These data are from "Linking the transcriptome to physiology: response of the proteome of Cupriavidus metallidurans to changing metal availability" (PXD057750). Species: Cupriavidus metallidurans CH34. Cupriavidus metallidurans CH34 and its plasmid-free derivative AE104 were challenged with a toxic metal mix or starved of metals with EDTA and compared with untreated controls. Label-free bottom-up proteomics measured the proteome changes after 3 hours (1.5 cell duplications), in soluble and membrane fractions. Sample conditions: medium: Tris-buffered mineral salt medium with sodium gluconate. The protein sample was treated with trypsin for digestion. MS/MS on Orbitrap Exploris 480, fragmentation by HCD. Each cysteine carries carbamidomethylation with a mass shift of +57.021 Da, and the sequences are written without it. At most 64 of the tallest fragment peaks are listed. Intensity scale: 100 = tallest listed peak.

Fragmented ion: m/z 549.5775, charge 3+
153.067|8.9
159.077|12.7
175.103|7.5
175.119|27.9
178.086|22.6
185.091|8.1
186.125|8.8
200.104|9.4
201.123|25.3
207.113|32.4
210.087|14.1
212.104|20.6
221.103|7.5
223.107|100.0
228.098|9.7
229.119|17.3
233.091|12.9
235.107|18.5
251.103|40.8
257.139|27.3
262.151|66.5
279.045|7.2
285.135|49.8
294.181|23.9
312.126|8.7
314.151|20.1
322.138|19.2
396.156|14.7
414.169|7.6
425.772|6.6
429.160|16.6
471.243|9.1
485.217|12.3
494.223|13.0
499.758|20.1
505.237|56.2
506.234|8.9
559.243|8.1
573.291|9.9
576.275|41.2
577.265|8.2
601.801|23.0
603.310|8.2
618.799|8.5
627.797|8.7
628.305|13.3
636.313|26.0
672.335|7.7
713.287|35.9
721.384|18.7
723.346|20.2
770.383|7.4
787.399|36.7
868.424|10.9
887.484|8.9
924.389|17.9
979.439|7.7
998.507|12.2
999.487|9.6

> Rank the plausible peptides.
HFPDTDPNFAGADSR, 99%

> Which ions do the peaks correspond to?
- 262.151: y2
- 505.237: y5
- 285.135: b2
- 576.275: y6
- 713.287: b6
- 175.119: y1
- 257.139: a2
- 723.346: y7
- 924.389: b8
- 429.160: PDTD internal
- 200.104: AGA internal
- 559.243: y6-NH3

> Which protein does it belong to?
2-C-methyl-D-erythritol 2,4-cyclodiphosphate synthase (ispF, Q1LLZ4), residues 65 to 79.

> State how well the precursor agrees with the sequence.
The mass error is -0.9 ppm, as the calculated m/z is 549.5780.

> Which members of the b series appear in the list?
b2, b6 and b8.

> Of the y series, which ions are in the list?
y1, y2, y5, y6 and y7.